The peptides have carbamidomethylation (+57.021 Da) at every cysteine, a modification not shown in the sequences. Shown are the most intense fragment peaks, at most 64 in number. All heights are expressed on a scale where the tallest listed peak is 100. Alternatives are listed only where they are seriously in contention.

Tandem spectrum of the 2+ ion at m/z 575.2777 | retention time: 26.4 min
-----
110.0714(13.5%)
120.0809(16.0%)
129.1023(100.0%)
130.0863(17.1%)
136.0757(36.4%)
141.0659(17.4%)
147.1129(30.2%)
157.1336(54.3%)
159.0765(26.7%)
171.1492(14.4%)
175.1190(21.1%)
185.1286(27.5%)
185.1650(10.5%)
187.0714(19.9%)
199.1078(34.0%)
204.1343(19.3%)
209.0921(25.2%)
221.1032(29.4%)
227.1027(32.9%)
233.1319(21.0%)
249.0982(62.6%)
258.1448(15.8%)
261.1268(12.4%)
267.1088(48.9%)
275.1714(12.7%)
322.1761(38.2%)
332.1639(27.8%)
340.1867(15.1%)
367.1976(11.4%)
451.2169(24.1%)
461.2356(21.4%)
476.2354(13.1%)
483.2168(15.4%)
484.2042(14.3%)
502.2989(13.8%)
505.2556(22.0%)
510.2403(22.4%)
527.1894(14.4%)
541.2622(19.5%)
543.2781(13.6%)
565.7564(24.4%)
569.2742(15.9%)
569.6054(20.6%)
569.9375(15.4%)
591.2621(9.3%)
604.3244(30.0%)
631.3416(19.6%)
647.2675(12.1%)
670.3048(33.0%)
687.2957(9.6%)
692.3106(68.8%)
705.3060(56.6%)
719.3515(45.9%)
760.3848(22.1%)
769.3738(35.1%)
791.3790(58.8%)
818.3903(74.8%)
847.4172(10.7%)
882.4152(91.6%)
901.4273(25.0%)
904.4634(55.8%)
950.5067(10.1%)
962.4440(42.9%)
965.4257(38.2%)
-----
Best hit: ALM[+15.9949]IEDGEQK [99%]
Modified residues: oxidation on M3
Molecular formula: C47H80N12O19S
Calculated monoisotopic mass: 1148.5383 Da
Precursor mass error: +2.2 ppm
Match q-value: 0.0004
Protein: Ferritin-like protein (SMUL_1029, A0AA86DZ25)
Protein positions: 111-120
Species: Sulfurospirillum multivorans
Residues the ladder does not order: A1-L2, E5-D6, G7-E8
Explained peaks: y1 (147.1129) | y2 (275.1714) | y4 (461.2356) | y6 (705.3060) | y7 (818.3903) | y8 (965.4257) | y8^2 (483.2168) | b2 (185.1286) | b3 (332.1639) | y1-H2O (129.1023) | y1-NH3 (130.0863) | y2-NH3 (258.1448) | y6-H2O (687.2957) | y8-CH4SO (901.4273) | y8-CH4SO^2 (451.2169) | a2 (157.1336) | precursor-CH4SO^2 (543.2781)
Apparently also in the isolation window: EHYDVCGIR [z=2] - y1 (175.1190) | b2 (267.1088) | y4 (505.2556) | y5 (604.3244) | y6 (719.3515) | y7 (882.4152)

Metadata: The study covers Sulfurospirillum multivorans and Sulfurospirillum cavolei NBRC 109482. Sample conditions: material: cells; extract: crude extract, short SDS gel cleanup. Proteolysis was carried out with trypsin. The instrument in this experiment was Orbitrap Fusion; ions were fragmented by HCD.